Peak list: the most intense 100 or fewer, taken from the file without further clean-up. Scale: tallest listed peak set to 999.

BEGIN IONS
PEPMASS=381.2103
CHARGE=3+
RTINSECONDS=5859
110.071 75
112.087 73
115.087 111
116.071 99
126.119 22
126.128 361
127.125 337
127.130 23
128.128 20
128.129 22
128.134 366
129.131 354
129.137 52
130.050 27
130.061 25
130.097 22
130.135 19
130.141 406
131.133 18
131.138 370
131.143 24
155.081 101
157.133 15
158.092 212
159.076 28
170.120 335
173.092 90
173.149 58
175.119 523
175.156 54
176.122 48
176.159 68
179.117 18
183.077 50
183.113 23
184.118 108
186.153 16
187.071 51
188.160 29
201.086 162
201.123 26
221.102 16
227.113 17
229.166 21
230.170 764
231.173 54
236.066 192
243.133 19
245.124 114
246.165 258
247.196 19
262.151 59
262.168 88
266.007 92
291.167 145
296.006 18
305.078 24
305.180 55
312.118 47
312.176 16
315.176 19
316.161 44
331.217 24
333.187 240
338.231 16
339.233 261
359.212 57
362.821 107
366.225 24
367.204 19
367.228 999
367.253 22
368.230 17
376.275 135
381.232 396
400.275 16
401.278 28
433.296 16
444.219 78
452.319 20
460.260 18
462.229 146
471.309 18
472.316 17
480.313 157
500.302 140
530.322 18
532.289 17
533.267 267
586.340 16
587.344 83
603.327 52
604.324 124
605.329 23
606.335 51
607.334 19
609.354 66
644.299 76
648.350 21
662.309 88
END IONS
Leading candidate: [TMT6plex]-HLEAEASR
Confidence in the match: confident, 99%
Elemental formula: C45[13C]4H81N14[15N]O16
Theoretical neutral mass: 1140.6090 Da
Matched intensity: 68%
Cleavages seen: 7 of 7
Protein: Uncharacterized protein (CHLRE_06g278253v5, A0A2K3DPA1)
Location: 267-274
Measured neutral mass: 1140.609 Da
Order not fixed by the main ion series: none
Fragment assignments: 110.071: immonium H; 112.087: immonium R-NH3; 126.119: reporter; 126.128: reporter; 127.125: reporter; 127.130: reporter; 128.128: reporter; 128.129: reporter; 128.134: reporter; 129.131: reporter; 129.137: reporter; 130.135: reporter; 130.141: reporter; 131.133: reporter; 131.138: reporter; 131.143: reporter; 158.092: y1-NH3; 159.076: internal-AS; 173.092: internal-EA-CO; 175.119: y1; 176.122: y1 13C; 183.077: internal-EA-H2O; 184.118: b1 2+; 201.086: internal-EA; 230.170: tag ion; 231.173: tag ion 13C; 243.133: internal-LE; 245.124: y2-NH3; 262.151: y2; 305.180: b3 2+; 315.176: y3-H2O; 316.161: y3-NH3; 333.187: y3; 339.233: a1; 367.228: b1; 368.230: b1 13C; 444.219: y4-H2O; 452.319: a2; 462.229: y4; 480.313: b2; 533.267: y5; 609.354: b3; 644.299: y6-H2O; 662.309: y6

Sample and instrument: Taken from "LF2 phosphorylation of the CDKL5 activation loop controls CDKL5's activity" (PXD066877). The analysed material came from Chlamydomonas reinhardtii. The proteins had been digested by trypsin. The fragments were produced by HCD.